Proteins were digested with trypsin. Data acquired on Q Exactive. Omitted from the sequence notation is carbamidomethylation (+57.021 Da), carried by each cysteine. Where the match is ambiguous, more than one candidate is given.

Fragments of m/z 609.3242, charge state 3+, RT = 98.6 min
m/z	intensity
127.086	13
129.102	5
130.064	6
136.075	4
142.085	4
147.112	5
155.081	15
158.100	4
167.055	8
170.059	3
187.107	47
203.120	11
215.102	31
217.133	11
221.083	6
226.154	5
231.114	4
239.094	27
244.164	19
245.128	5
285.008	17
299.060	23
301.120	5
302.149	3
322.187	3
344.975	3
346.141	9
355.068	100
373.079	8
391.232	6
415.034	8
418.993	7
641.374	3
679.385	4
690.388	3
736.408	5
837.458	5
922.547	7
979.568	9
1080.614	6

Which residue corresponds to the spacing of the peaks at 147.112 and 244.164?
Observed 97.052, residue mass 97.053, matched to proline (P).

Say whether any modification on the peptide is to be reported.
None.

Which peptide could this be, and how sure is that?
DVMVGPFTGPLAHLFPK [firm]

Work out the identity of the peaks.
{"y1-H2O": 129.102, "y1": 147.112, "a2": 187.107, "b2": 215.102, "y2-H2O": 226.154, "y2": 244.164, "int. GPF": 302.149, "int. LAH": 322.187, "b3": 346.141, "y3": 391.232, "y5": 641.374, "int. PLAHLF": 679.385, "y8": 922.547, "y9": 979.568, "y10": 1080.614}

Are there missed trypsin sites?
No missed sites.

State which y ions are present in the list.
y1, y2, y3, y5, y8, y9 and y10.

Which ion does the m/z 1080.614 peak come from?
The ion y10 accounts for m/z 1080.614: the last 10 residues (TGPLAHLFPK), charge 1+.